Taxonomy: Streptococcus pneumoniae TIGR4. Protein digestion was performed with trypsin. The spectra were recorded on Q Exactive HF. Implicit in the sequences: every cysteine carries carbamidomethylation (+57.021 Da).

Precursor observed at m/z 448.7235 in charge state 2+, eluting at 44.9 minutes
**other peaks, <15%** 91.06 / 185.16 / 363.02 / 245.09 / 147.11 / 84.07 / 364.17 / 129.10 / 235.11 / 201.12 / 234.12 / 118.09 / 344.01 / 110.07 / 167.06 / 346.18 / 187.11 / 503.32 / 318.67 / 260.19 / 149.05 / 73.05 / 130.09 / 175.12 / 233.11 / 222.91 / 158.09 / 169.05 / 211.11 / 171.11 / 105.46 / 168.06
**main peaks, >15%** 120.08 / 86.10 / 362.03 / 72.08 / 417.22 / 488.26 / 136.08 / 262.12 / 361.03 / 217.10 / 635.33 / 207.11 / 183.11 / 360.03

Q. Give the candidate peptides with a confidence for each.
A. FNFAANGR
Reliability: confident

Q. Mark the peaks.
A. 120.08 [imm. F] | 417.22 [y4] | 488.26 [y5] | 262.12 [b2] | 635.33 [y6] | 245.09 [b2-NH3] | 234.12 [a2] | 346.18 [y3] | 175.12 [y1] | 158.09 [y1-NH3]

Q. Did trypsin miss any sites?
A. The peptide contains none.

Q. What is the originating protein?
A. Dihydrolipoyl dehydrogenase (SP_1161, A0A0H2UQ86), residues 476 to 483.

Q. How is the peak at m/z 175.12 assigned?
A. m/z 175.12 is y1: the last residue (R), charge 1+.

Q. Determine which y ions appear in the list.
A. y1, y3, y4, y5 and y6.